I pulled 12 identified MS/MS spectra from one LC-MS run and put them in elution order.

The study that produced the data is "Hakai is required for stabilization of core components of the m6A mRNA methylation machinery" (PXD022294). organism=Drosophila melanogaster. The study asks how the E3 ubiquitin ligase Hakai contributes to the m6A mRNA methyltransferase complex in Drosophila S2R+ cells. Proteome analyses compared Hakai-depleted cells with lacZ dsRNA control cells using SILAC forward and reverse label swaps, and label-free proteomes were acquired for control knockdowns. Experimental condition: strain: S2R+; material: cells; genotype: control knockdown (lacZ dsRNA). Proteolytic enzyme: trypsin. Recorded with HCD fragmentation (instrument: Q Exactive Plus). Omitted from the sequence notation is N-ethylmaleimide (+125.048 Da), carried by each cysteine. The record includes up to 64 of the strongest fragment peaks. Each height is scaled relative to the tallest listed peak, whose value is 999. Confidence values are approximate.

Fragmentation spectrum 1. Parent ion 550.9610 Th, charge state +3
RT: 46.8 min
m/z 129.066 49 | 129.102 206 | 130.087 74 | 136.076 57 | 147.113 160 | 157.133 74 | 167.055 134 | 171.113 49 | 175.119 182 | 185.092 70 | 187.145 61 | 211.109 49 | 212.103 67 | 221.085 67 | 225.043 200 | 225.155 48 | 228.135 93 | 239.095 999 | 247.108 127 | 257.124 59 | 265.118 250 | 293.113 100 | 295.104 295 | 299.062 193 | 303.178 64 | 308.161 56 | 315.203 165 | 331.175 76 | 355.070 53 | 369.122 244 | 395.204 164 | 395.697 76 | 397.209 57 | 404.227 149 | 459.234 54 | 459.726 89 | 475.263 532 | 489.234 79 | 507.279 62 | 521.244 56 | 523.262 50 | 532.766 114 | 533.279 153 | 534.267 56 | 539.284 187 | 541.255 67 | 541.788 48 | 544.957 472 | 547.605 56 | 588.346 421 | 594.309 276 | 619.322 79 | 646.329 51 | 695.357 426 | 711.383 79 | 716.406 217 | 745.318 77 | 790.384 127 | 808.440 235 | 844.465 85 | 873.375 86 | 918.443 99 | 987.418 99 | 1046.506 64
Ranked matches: {"QTLAHQQQQLATQR": "secure"}
Chemical formula: C68H115N25O23 | Monoisotopic mass: 1649.8598 Da | Intensity explained: 40%
Peak annotations:
y(1)	175.12
b(2)-H2O	212.10
y(2)	303.18
a(3)	315.20
b(6)-H2O++	331.18
b(7)-H2O++	395.20
b(7)-NH3++	395.70
b(4)-NH3	397.21
y(3)	404.23
b(8)-H2O++	459.23
b(8)-NH3++	459.73
y(4)	475.26
b(9)-H2O++	523.26
b(5)-H2O	533.28
b(5)-NH3	534.27
y(9)-H2O++	541.79
prec-H2O+++	544.96
y(5)	588.35
y(10)++	619.32
y(11)-NH3++	646.33
y(12)++	711.38
y(6)	716.41
b(7)-NH3	790.38
y(7)	844.47
b(8)-NH3	918.44
b(9)-NH3	1046.51

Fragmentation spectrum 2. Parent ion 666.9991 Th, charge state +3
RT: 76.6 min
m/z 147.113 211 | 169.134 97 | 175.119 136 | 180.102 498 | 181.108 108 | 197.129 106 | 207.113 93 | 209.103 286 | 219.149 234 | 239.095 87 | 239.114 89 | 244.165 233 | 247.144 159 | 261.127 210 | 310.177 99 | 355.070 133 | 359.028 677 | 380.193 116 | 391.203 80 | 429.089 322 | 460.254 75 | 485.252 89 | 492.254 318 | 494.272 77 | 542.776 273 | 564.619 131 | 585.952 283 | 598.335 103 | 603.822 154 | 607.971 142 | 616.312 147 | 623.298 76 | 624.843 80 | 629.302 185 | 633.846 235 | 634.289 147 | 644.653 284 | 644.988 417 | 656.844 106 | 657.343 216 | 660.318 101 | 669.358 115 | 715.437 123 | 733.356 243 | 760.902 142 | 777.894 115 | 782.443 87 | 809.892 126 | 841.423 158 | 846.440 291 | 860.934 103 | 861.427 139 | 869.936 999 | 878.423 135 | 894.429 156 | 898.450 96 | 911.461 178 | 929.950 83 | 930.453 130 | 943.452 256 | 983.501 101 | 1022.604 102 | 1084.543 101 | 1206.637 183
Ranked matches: {"IM[+15.9949]GPNYTPGKKEDLYEK": "probable"}
Chemical formula: C89H139N21O29S | Monoisotopic mass: 1997.9768 Da | Intensity explained: 23%
Peak annotations:
y(1)	147.11
b(2)-CH4SO	197.13
b(2)	261.13
y(10)++	603.82
y(16)+++	629.30
y(14)++	841.42
y(15)-H2O++	860.93
y(15)-NH3++	861.43
y(15)++	869.94
y(16)++	943.45
y(10)	1206.64
Further peaks fit a co-eluting peptide: VFTHLVNEM[+15.9949]PK, charge 2, m/z 665.85; its peaks: y(2) 244.17, b(2) 247.14, y(3) 391.20, b(4) 485.25, b(5) 598.34, y(5) 634.29, y(6) 733.36, y(7) 846.44, y(8) 983.50, y(9) 1084.54

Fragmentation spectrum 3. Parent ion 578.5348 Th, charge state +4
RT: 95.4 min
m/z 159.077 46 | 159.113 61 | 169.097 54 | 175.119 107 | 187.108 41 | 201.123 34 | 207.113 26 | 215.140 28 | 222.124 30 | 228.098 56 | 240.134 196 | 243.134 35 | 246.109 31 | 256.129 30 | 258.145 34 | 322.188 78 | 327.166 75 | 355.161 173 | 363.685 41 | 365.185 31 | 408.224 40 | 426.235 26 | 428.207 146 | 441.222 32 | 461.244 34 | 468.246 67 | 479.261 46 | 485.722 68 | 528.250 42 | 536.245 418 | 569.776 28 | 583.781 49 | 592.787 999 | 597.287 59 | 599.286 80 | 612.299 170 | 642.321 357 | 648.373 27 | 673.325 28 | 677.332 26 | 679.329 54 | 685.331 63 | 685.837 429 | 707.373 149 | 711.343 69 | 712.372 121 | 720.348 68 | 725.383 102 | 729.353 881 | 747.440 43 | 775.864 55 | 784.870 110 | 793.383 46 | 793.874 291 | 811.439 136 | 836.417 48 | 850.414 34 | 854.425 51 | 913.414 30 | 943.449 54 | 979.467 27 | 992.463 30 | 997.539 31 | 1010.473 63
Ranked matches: {"EKPAADLESSVLTDEERHER": "secure"}
Chemical formula: C95H155N29O38 | Monoisotopic mass: 2310.1088 Da | Intensity explained: 81%
Peak annotations:
internal-SV-CO	159.11
b(3)-H2O++	169.10
y(1)	175.12
internal-SV	187.11
internal-LT	215.14
b(2)-H2O	240.13
internal-LE	243.13
b(2)	258.15
internal-PAAD	355.16
y(5)++	363.69
b(4)-H2O	408.22
b(4)	426.24
y(6)++	428.21
y(3)	441.22
internal-PAADL	468.25
b(5)-H2O	479.26
y(7)++	485.72
y(8)++	536.25
y(9)-H2O++	583.78
y(9)++	592.79
internal-PAADLE	597.29
b(6)	612.30
y(10)++	642.32
y(18)+++	685.33
y(11)++	685.84
b(7)-H2O	707.37
b(14)-NH3++	720.35
b(7)	725.38
y(12)++	729.35
b(15)-NH3++	784.87
b(15)++	793.38
y(13)++	793.87
b(8)-H2O	836.42
y(14)++	850.41
b(8)	854.43
y(16)++	943.45
b(10)-H2O	1010.47

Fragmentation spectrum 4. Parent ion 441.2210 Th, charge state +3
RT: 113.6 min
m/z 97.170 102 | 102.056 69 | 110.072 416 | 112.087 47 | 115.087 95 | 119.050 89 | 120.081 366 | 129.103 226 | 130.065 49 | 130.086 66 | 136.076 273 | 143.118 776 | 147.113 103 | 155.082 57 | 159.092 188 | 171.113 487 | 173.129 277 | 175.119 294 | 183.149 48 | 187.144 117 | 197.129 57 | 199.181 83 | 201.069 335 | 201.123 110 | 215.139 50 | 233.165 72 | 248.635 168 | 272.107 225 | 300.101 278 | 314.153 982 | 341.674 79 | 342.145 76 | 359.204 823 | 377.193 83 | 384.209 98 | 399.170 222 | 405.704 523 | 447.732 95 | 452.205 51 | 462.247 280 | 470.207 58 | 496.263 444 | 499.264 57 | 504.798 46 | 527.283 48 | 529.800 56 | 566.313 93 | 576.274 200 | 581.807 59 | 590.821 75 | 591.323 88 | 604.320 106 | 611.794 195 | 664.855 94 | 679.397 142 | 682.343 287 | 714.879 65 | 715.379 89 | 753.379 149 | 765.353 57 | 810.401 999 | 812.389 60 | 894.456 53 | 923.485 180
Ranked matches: {"VACIGAWHPSR": "secure"}
Chemical formula: C59H88N18O15S | Monoisotopic mass: 1320.6397 Da | Intensity explained: 59%
Peak annotations:
H immonium	110.07
R-NH3 immonium	112.09
a(2)	143.12
W immonium	159.09
b(2)	171.11
y(1)	175.12
y(4)++	248.64
internal-AC-CO	272.11
internal-AC	300.10
y(5)++	341.67
y(3)	359.20
y(6)++	377.19
b(3)	399.17
y(7)++	405.70
internal-GAWH	452.21
y(8)++	462.25
internal-ACIG	470.21
y(4)	496.26
y(9)++	576.27
y(10)++	611.79
y(5)	682.34
y(6)	753.38
y(7)	810.40
y(8)	923.49

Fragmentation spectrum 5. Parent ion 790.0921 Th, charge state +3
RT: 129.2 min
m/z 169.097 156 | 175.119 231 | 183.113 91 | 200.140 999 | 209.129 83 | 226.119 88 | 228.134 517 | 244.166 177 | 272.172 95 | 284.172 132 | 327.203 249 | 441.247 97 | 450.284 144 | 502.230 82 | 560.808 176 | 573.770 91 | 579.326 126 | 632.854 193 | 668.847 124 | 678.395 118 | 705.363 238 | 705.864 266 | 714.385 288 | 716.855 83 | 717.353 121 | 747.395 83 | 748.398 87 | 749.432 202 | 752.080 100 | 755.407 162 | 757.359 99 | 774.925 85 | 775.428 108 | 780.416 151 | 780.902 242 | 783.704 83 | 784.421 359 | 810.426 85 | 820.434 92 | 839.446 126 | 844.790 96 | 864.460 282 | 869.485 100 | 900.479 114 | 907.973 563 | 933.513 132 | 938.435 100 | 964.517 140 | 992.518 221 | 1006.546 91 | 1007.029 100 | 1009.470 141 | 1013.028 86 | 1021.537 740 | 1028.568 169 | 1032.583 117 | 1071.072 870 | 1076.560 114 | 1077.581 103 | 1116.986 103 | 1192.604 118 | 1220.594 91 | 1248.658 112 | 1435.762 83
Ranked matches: {"NIVNLHEIVTDKQDAVEFRK": "secure"}
Chemical formula: C104H170N30O33 | Monoisotopic mass: 2367.2547 Da | Intensity explained: 62%
Peak annotations:
a(2)	200.14
b(2)	228.13
b(3)	327.20
b(4)	441.25
y(3)	450.28
y(9)++	560.81
y(4)	579.33
y(11)++	668.85
y(5)	678.40
y(18)+++	714.39
y(6)	749.43
y(19)+++	752.08
y(13)++	774.93
y(13)++ isotope	775.43
prec-NH3+++	784.42
b(14)++	810.43
b(7)	820.43
y(14)++	839.45
y(7)	864.46
y(15)++	907.97
b(8)	933.51
y(16)++	964.52
y(8)	992.52
y(17)-NH3++	1013.03
y(17)++	1021.54
b(9)	1032.58
y(18)++	1071.07
b(11)	1248.66
y(12)	1435.76

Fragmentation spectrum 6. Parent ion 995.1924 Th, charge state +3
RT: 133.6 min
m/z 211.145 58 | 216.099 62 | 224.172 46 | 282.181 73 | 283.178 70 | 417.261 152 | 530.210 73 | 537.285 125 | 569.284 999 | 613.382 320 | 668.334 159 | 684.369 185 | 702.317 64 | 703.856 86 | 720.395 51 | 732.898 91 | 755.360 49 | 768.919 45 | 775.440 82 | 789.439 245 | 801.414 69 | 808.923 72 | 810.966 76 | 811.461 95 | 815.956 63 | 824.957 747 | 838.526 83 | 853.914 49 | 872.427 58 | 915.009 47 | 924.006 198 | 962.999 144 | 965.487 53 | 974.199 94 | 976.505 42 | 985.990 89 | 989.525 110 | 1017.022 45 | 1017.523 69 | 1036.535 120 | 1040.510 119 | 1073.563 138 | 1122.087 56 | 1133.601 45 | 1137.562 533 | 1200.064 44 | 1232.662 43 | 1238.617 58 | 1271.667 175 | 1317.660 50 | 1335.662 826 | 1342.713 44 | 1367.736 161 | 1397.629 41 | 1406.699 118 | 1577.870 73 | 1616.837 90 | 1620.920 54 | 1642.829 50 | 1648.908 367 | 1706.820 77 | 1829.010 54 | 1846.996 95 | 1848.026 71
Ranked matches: {"FIRPVPKPSSEEPLAPTPPAGISAYM[+15.9949]SK": "probable"}
Chemical formula: C136H215N33O40S | Monoisotopic mass: 2982.5525 Da | Intensity explained: 80%
Peak annotations:
internal-PL	211.15
internal-PLA	282.18
b(3)	417.26
internal-PSSEE	530.21
y(11)-CH4SO++	537.29
y(11)++	569.28
b(5)	613.38
y(13)++	668.33
b(12)++	684.37
y(6)	702.32
y(14)++	703.86
b(13)++	732.90
b(14)++	789.44
y(16)++	808.92
b(15)-H2O++	815.96
b(15)++	824.96
b(7)	838.53
y(8)	872.43
b(17)-H2O++	915.01
b(17)++	924.01
y(10)-CH4SO	976.51
prec-NH3+++	989.53
y(10)	1040.51
y(11)-CH4SO	1073.56
y(11)	1137.56
y(12)	1238.62
y(13)-CH4SO	1271.67
y(13)-H2O	1317.66
y(13)	1335.66
b(12)	1367.74
y(14)	1406.70
b(14)	1577.87
y(16)	1616.84
a(15)	1620.92
b(15)	1648.91
b(17)-H2O	1829.01
b(17)	1847.00

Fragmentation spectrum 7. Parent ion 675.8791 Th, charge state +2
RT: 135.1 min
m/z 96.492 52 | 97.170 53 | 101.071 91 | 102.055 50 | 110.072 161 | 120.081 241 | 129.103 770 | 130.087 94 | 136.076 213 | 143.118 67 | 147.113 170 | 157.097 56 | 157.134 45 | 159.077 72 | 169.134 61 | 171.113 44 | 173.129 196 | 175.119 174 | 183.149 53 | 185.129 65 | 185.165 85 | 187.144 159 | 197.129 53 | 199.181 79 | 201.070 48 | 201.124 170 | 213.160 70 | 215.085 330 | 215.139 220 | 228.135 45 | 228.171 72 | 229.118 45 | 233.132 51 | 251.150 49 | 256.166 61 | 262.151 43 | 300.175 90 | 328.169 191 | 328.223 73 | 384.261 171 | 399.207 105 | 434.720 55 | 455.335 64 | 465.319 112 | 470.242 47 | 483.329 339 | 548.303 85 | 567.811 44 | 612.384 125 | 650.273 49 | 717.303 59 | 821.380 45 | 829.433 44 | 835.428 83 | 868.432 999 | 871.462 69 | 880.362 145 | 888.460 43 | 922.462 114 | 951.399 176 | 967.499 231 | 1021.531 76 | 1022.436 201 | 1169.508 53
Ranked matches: {"VGVKVPQFSFSR": "secure"}
Chemical formula: C63H99N17O16 | Monoisotopic mass: 1349.7456 Da | Intensity explained: 45%
Peak annotations:
Q immonium	101.07
F immonium	120.08
a(2)	129.10
b(2)	157.10
internal-VP-CO	169.13
y(1)	175.12
internal-VP	197.13
a(3)	228.17
b(3)	256.17
y(2)	262.15
b(4)	384.26
y(7)++	434.72
a(5)	455.34
b(5)-H2O	465.32
b(5)	483.33
y(9)++	548.30
y(7)	868.43
y(8)	967.50

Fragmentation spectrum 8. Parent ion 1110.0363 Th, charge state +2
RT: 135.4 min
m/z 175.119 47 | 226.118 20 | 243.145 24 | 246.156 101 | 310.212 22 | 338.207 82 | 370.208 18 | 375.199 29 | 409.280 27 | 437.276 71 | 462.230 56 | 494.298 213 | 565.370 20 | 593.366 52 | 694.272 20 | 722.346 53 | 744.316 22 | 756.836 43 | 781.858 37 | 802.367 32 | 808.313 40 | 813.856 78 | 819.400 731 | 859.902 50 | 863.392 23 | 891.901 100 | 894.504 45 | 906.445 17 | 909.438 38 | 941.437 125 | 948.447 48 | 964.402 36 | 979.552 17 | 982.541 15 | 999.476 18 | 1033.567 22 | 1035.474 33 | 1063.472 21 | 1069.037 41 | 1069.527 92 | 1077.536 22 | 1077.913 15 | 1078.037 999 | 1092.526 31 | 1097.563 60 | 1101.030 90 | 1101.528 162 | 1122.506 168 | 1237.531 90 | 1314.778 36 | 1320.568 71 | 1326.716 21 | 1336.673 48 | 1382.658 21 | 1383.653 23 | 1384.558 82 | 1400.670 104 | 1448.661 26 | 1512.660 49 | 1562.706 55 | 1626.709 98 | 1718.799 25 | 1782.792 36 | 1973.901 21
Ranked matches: {"[-17.0265]-QLIVGVNKM[+15.9949]DSSEPPYSEAR": "secure"}
Chemical formula: C95H151N25O34S | Monoisotopic mass: 2218.0576 Da | Intensity explained: 90%
Peak annotations:
y(1)	175.12
internal-NK	243.15
y(2)	246.16
a(3)	310.21
b(3)	338.21
internal-VGVN	370.21
y(3)	375.20
a(4)	409.28
b(4)	437.28
y(4)	462.23
b(5)	494.30
a(6)	565.37
b(6)	593.37
y(6)	722.35
y(13)++	756.84
y(14)-CH4SO++	781.86
y(7)-NH3	802.37
y(14)++	813.86
y(7)	819.40
y(16)-CH4SO++	859.90
y(15)++	863.39
y(16)++	891.90
y(17)-CH4SO++	909.44
y(17)++	941.44
y(8)	948.45
b(9)	982.54
b(10)-CH4SO	1033.57
y(9)	1035.47
prec-CH4SO++	1078.04
b(10)	1097.56
prec-H2O++	1101.03
prec-NH3++	1101.53
y(10)	1122.51
y(11)	1237.53
y(12)-CH4SO	1320.57
b(13)-CH4SO	1336.67
b(13)-H2O	1382.66
b(13)-NH3	1383.65
y(12)	1384.56
b(13)	1400.67
y(13)-CH4SO	1448.66
y(13)	1512.66
y(14)-CH4SO	1562.71
y(14)	1626.71
y(16)-CH4SO	1718.80
y(16)	1782.79
b(18)	1973.90
Further peaks fit a co-eluting peptide: GPPQQQQAAPLPLPPQPAGSIK, charge 2, m/z 1110.61; its peaks: y(9) 894.50, b(9) 906.45, y(13) 1314.78, b(13) 1326.72

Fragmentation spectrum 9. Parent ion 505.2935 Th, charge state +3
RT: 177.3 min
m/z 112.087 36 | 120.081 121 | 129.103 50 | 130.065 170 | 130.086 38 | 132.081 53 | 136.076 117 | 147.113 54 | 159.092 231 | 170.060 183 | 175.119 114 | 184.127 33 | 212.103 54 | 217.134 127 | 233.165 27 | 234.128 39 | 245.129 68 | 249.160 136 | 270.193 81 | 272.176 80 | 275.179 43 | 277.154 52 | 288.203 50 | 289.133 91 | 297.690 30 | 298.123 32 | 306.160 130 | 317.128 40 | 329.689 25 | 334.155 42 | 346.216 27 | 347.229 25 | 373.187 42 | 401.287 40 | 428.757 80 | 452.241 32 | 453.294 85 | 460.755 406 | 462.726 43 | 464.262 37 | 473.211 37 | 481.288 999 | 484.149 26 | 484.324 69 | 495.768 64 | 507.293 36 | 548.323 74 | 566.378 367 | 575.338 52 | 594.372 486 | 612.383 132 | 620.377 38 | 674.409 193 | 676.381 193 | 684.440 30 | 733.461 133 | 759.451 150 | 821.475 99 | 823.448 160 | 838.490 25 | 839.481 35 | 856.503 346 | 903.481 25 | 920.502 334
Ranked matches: {"RIPNIPFQM[+15.9949]LLR": "secure"}
Chemical formula: C69H116N20O16S | Monoisotopic mass: 1512.8599 Da | Intensity explained: 68%
Peak annotations:
R-NH3 immonium	112.09
F immonium	120.08
y(1)	175.12
b(3)++	184.13
internal-PN	212.10
internal-PF-CO	217.13
internal-PF	245.13
b(2)	270.19
y(2)	288.20
b(5)++	297.69
b(6)++	346.22
internal-PFQ	373.19
y(3)	401.29
y(7)-CH4SO++	428.76
y(7)-NH3++	452.24
a(4)	453.29
y(7)++	460.76
b(4)-NH3	464.26
b(4)	481.29
y(4)-CH4SO	484.32
y(4)	548.32
a(5)	566.38
b(5)	594.37
y(5)-CH4SO	612.38
y(5)	676.38
y(6)-CH4SO	759.45
b(7)-NH3	821.48
y(6)	823.45
b(7)	838.49
y(7)-CH4SO	856.50
y(7)-NH3	903.48
y(7)	920.50

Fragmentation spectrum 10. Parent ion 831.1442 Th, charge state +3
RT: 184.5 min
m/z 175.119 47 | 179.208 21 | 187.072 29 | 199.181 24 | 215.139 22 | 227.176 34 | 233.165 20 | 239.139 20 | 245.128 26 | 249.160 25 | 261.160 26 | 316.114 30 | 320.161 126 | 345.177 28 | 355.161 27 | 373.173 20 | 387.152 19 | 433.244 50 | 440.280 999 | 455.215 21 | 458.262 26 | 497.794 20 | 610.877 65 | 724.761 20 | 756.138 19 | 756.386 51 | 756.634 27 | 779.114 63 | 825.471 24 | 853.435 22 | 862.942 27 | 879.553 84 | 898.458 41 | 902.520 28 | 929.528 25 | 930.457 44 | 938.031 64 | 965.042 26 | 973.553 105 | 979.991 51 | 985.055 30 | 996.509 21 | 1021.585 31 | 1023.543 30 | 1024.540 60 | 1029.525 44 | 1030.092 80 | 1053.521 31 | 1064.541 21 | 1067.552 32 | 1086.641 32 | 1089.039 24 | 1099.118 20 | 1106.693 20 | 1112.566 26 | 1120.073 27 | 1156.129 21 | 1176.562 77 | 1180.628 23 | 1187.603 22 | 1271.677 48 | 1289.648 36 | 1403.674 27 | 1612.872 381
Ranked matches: {"GVYILAATNRPDIIDPAILRPGR": "probable"}
Chemical formula: C112H187N33O31 | Monoisotopic mass: 2490.4071 Da | Intensity explained: 66%
Peak annotations:
y(1)	175.12
internal-IL-CO	199.18
internal-IL	227.18
b(3)	320.16
b(4)	433.24
y(8)++	440.28
y(9)++	497.79
y(11)++	610.88
y(20)+++	724.76
y(21)+++	779.11
prec-NH3+++	825.47
y(8)	879.55
y(16)++	902.52
y(17)-NH3++	929.53
y(17)++	938.03
y(18)-NH3++	965.04
y(18)++	973.55
y(19)-NH3++	1021.59
y(19)++	1030.09
y(20)++	1086.64
b(12)	1271.68
b(15)	1612.87

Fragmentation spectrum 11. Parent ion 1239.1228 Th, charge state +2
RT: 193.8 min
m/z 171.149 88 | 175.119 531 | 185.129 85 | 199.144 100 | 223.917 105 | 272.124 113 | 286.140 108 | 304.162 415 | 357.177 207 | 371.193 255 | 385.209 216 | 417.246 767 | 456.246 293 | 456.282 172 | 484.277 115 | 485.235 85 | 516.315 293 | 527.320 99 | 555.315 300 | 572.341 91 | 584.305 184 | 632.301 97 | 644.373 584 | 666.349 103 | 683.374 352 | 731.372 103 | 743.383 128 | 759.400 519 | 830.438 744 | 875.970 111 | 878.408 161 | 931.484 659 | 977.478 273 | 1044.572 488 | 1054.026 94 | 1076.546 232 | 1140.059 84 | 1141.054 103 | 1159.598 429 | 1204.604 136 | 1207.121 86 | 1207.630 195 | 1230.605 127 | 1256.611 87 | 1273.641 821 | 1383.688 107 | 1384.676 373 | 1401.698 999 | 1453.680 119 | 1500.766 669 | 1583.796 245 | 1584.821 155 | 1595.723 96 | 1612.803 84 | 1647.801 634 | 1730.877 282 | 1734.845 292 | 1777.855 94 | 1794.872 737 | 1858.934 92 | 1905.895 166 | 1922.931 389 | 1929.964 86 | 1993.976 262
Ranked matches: {"VVGDLAQFM[+15.9949]VQNDLTADQVLER": "secure"}
Chemical formula: C106H173N29O37S | Monoisotopic mass: 2476.2268 Da | Intensity explained: 89%
Peak annotations:
a(2)	171.15
y(1)	175.12
internal-LA	185.13
b(2)	199.14
internal-VGD	272.12
internal-GDL	286.14
y(2)	304.16
internal-GDLA	357.18
b(4)	371.19
internal-VGDL	385.21
y(3)	417.25
internal-DQVL	456.25
a(5)	456.28
b(5)	484.28
y(4)	516.32
a(6)	527.32
b(6)	555.32
y(5)	644.37
b(7)-NH3	666.35
b(7)	683.37
y(6)	759.40
b(8)	830.44
y(8)	931.48
b(9)	977.48
y(9)	1044.57
y(18)++	1054.03
b(10)	1076.55
y(20)++	1140.06
y(10)	1159.60
b(11)	1204.60
prec-CH4SO++	1207.12
prec-CH4SO++ isotope	1207.63
prec-NH3++	1230.61
y(11)-NH3	1256.61
y(11)	1273.64
y(12)-H2O	1383.69
y(12)-NH3	1384.68
y(12)	1401.70
y(13)	1500.77
y(14)-CH4SO	1583.80
b(15)	1647.80
y(15)-CH4SO	1730.88
y(15)-NH3	1777.86
y(15)	1794.87
y(16)-CH4SO	1858.93
y(16)-NH3	1905.90
y(16)	1922.93
y(17)-CH4SO	1929.96
y(17)	1993.98

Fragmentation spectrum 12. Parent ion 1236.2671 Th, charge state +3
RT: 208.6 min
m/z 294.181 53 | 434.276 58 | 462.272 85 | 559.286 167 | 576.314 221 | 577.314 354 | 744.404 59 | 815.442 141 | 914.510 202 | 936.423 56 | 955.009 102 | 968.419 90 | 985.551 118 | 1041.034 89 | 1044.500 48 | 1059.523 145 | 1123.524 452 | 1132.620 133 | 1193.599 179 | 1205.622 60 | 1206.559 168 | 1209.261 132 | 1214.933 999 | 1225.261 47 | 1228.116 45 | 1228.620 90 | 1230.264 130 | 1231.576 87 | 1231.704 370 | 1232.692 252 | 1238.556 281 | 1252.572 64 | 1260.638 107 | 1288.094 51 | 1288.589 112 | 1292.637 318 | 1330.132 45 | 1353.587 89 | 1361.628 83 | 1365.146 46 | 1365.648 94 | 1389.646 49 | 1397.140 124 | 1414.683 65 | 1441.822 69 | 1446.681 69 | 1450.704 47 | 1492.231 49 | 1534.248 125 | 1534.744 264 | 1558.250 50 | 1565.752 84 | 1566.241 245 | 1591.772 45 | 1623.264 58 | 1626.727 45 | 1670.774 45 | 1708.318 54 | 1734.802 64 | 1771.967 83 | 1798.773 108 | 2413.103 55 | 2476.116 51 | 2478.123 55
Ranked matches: {"KIGYNPAAVAFVPISGWHGDNM[+15.9949]LEPSTNM[+15.9949]PWFK": "secure"}
Chemical formula: C171H248N42O47S2 | Monoisotopic mass: 3705.7748 Da | Intensity explained: 77%
Peak annotations:
y(2)	294.18
a(4)	434.28
b(4)	462.27
b(5)-NH3	559.29
b(5)	576.31
y(4)	577.31
b(7)	744.40
b(8)	815.44
b(9)	914.51
y(16)-CH4SO++	936.42
b(18)++	955.01
y(16)++	968.42
b(10)	985.55
b(20)++	1041.03
y(9)-CH4SO	1059.52
y(9)	1123.52
b(11)	1132.62
y(21)-CH4SO++	1206.56
prec-CH4SO+++	1214.93
b(23)++	1228.12
b(23)++ isotope	1228.62
prec-H2O+++	1230.26
y(21)++	1238.56
y(10)	1252.57
y(22)++	1288.09
y(22)++ isotope	1288.59
b(24)++	1292.64
y(23)++	1361.63
y(24)-CH4SO++	1365.15
y(11)	1365.65
y(24)++	1397.14
y(25)-CH4SO++	1414.68
b(14)	1441.82
y(25)++	1446.68
b(28)++	1492.23
y(28)-CH4SO++	1534.25
y(28)-CH4SO++ isotope	1534.74
b(29)++	1565.75
y(28)++	1566.24
y(29)++	1623.26
y(13)	1626.73
b(17)	1771.97
y(15)	1798.77
y(21)	2476.12